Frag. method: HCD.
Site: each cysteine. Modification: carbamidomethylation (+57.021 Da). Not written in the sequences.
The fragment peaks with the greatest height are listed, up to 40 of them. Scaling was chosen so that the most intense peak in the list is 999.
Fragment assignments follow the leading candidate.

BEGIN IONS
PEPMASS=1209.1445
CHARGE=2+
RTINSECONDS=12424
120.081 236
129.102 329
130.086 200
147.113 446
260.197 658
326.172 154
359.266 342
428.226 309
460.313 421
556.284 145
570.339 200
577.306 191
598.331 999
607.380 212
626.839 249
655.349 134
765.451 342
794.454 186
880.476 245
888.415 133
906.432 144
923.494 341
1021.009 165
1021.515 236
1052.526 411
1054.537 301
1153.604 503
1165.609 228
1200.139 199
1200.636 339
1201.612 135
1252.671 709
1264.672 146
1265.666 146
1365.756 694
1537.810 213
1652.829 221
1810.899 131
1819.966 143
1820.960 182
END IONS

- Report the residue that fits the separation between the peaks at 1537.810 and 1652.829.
  The observed gap, 115.019, agrees with the residue mass of aspartate (D), 115.027.

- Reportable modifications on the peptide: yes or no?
  No, nothing to report.

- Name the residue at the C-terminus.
  Lysine (K).

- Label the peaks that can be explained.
  147.113 is y1 +K | 260.197 is y2 +L | 359.266 is y3 +V | 460.313 is y4 +T | 607.380 is y5 +F | 765.451 is y7 +SA | 880.476 is y8 +D | 1052.526 is y10 +GD | 1165.609 is y11 +I | 1264.672 is y12 +V | 1819.966 is y17 | 428.226 is b4 | 598.331 is b6 +GI | 794.454 is b8 +PV | 923.494 is b9 +E | 1054.537 is b10 +M | 1153.604 is b11 +V | 577.306 is b11^2 | 1252.671 is b12 +V | 626.839 is b12^2 | 1365.756 is b13 +I | 1537.810 is b15 +GD | 1652.829 is b16 +D | 1810.899 is b18 +SA | 129.102 is y1-18 | 130.086 is y1-17 | 1021.009 is b20-18^2 | 570.339 is a6 | 1200.139 is prec-18^2 | 1200.636 is prec-17^2 | 326.172 is internal-PVE | 556.284 is internal-PVEMV | 655.349 is internal-PVEMVV | 120.081 is Imm-F | 1021.515 is b20-18^2 13C | 1265.666 is y12 13C | 1820.960 is y17 13C

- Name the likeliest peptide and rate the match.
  {"ARAEGIPVEMVVIGDDSAFTVLK": 0.99}

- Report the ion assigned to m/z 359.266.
  m/z 359.266 corresponds to y3, i.e. the last 3 residues (VLK), charge 1+.

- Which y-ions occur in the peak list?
  y1, y2, y3, y4, y5, y7, y8, y10, y11, y12 and y17.